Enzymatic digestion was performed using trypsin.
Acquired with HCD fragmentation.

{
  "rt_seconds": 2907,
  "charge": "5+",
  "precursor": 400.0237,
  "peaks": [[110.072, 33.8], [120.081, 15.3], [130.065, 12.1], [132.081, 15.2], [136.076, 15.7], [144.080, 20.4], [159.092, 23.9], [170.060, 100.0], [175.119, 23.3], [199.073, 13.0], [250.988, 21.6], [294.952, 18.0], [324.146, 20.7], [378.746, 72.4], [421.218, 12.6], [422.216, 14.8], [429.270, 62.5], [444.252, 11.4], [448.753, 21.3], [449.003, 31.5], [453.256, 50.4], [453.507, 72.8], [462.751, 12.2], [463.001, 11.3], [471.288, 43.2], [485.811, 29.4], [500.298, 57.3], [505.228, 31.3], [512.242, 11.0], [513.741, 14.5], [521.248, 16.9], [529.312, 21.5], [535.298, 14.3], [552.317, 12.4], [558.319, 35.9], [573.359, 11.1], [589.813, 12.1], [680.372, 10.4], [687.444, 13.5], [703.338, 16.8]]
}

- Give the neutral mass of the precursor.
  Using (m/z − 1.00728) × 5, the mass is 1995.082 Da.

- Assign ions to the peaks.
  [(378.746, "y6^2"), (429.270, "y7^2"), (500.298, "y13^3"), (471.288, "y12^3"), (558.319, "y15^3"), (110.072, "imm. H"), (505.228, "b9-NH3^2"), (485.811, "y8^2"), (159.092, "imm. W"), (175.119, "y1"), (529.312, "y14^3"), (324.146, "b2"), (513.741, "b9^2")]

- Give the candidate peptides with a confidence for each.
  #1 WHSSSGRLDLTLRALQR (0.99)

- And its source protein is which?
  Solute carrier family 22 member 6 (SLC22A6, Q4U2R8), residues 274 to 290.

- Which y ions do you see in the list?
  y1, y6, y7, y8, y12, y13, y14 and y15.

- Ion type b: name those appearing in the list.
  b2 and b9.